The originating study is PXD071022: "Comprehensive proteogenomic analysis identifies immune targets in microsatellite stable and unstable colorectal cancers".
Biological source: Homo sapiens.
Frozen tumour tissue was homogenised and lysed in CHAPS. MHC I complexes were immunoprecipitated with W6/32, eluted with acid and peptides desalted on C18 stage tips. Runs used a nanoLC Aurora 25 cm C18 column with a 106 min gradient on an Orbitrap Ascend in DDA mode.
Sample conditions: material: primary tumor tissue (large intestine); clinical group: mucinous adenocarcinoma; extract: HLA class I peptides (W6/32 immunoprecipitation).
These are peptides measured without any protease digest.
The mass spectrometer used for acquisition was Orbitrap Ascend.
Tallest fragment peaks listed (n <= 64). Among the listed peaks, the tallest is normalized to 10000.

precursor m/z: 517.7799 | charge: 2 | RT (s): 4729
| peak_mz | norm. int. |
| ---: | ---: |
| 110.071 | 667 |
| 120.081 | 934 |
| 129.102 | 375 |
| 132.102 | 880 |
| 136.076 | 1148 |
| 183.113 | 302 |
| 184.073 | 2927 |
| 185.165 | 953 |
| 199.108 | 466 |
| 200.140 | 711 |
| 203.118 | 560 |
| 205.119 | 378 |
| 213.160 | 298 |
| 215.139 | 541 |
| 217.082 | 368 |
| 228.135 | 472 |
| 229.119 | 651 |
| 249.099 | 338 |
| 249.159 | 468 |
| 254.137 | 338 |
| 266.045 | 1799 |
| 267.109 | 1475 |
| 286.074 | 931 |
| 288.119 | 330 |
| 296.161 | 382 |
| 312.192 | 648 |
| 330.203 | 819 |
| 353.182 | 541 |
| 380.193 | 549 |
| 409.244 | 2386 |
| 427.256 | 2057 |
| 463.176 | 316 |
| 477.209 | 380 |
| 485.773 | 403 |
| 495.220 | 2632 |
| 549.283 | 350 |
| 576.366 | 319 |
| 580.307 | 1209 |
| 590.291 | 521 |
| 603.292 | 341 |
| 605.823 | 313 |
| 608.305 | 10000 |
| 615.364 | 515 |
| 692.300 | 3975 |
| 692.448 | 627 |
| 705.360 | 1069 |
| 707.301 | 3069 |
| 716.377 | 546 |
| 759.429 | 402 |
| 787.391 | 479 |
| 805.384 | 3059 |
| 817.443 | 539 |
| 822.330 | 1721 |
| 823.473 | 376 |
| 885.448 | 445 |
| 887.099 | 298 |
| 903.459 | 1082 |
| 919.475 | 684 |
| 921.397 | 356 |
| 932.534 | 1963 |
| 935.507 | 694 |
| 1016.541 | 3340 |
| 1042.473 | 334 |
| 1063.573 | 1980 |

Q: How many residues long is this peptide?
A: Length: 9 residues.

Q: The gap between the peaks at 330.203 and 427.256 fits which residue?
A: That is a gap of 97.053, so it matches proline (P) (residue mass 97.053).

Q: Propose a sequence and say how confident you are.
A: HEIDLPPTI, firm

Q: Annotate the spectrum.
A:
Imm-H 110.071
y1 132.102
y2-H2O 215.139
b2-H2O 249.099
b2 267.109
internal PPT 296.161
y3-H2O 312.192
y3 330.203
b6++ 353.182
b3 380.193
y4-H2O 409.244
y4 427.256
b4-H2O 477.209
b4 495.220
a5 580.307
b5-H2O 590.291
b5 608.305
b6 705.360
b8-H2O 885.448
b8 903.459

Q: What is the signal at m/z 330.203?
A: m/z 330.203 is identified as y3, representing the last 3 residues (PTI), charge 1+.

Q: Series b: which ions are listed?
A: b2, b3, b4, b5, b6 and b8.

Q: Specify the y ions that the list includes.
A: y1, y3 and y4.